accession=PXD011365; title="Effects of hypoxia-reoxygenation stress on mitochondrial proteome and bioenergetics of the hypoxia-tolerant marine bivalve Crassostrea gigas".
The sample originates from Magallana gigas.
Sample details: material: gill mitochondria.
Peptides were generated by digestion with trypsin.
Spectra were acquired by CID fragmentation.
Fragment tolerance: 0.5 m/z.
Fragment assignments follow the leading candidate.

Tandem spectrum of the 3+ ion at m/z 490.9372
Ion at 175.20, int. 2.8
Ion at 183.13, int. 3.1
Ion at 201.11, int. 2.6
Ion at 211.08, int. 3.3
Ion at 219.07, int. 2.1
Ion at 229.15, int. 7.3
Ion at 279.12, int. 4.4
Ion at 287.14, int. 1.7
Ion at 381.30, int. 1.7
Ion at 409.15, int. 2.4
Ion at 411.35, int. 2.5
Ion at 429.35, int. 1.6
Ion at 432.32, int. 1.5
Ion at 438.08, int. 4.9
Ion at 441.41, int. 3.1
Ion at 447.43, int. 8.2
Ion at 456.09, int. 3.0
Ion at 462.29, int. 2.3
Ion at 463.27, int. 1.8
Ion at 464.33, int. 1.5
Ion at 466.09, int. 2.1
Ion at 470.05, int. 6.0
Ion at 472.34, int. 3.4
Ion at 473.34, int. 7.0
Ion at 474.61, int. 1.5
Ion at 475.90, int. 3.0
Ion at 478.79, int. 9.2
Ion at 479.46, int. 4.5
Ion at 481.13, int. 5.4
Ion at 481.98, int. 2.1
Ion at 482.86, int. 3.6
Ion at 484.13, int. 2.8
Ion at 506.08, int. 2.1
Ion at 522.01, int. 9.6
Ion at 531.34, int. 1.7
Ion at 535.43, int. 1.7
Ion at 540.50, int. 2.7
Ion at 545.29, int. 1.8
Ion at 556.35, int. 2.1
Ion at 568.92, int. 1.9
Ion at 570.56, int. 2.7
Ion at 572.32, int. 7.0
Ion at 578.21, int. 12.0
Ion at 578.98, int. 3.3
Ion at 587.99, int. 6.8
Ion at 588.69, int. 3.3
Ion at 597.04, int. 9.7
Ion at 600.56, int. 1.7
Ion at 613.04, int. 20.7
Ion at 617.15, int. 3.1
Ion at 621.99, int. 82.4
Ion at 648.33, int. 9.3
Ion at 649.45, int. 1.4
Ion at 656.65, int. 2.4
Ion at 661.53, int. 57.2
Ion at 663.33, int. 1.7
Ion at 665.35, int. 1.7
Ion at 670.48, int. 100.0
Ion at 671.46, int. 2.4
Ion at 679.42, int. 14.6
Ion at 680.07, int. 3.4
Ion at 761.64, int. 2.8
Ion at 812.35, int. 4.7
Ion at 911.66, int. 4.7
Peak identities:
y2 279.12
y8^2 472.34
y9^2 522.01
y10^2 578.21
y11^2 621.99
y12^2 679.42
b2 229.15
b9^2 482.86
b10^2 540.50
b11^2 597.04
b12^2 670.48
y11-H2O^2 613.04
b2-H2O 211.08
b12-H2O^2 661.53
a2 201.11
b12^3 or y12-H2O^3 447.43
Best match: LDSIVNKGHDIFL
P(correct): 99%
Formula: C67H107N17O20
Monoisotopic mass: 1469.7878 Da
Intensity explained: 69%
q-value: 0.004
Neutral mass: 1469.790 Da
Order not fixed by the main ion series: N6-H9